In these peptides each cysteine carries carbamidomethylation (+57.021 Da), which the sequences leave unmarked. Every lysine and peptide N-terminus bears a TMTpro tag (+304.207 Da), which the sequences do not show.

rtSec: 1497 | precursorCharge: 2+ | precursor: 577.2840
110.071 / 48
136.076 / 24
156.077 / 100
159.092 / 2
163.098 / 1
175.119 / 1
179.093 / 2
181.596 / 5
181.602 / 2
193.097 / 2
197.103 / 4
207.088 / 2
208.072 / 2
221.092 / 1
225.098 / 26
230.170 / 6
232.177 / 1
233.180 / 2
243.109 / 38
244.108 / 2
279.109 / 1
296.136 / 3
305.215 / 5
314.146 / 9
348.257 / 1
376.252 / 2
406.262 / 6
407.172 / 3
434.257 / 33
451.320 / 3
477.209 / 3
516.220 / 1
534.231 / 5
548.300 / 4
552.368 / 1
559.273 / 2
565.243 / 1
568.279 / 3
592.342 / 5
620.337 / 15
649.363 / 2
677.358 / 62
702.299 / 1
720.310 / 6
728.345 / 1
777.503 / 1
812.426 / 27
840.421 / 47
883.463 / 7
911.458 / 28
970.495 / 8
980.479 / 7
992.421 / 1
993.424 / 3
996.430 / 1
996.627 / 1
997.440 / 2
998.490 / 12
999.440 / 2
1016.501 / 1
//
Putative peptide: EWGYASH
Confidence in the match: almost certain, 99%
Modified residues: only the fixed ones
Molecular formula: C47[13C]7H73N11[15N]2O15
Monoisotopic mass: 1152.5525 Da
Backbone bonds with an ion: 6 of 6
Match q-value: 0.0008
Species: Mus musculus
Observed mass: 1152.553 Da
Peak assignments: immonium H at 110.071 | immonium Y at 136.076 | y1 at 156.077 | immonium W at 159.092 | internal-GY-CO at 193.097 | internal-GY at 221.092 | y2-H2O at 225.098 | y2 at 243.109 | internal-WG at 244.108 | y3-H2O at 296.136 | intact tag at 305.215 | y3 at 314.146 | a1 at 406.262 | internal-WGY at 407.172 | b1 at 434.257 | y4 at 477.209 | y5-H2O at 516.220 | y5 at 534.231 | precursor-H2O^2 at 568.279 | a2 at 592.342 | b2 at 620.337 | a3 at 649.363 | b3 at 677.358 | y6-H2O at 702.299 | y6 at 720.310 | a4 at 812.426 | b4 at 840.421 | a5 at 883.463 | b5 at 911.458 | a6 at 970.495 | b6-H2O at 980.479 | b6 at 998.490

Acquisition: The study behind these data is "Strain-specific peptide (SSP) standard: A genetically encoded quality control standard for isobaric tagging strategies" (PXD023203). The sample material stems from Mus musculus. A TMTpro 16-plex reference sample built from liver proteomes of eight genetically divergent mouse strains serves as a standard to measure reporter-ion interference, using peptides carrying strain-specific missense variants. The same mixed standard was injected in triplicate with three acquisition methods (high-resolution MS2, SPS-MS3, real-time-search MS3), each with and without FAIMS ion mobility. Sample conditions: material: liver; mixed channels: liver from 8 mouse strains (129S1/SvImJ, A/J, C57BL/6J, CAST/EiJ, NOD/ShiLtJ, NZO/HlLtJ, PWK/PhJ, WSB/EiJ). Digestion protease: trypsin. These are HCD spectra acquired on Orbitrap Eclipse.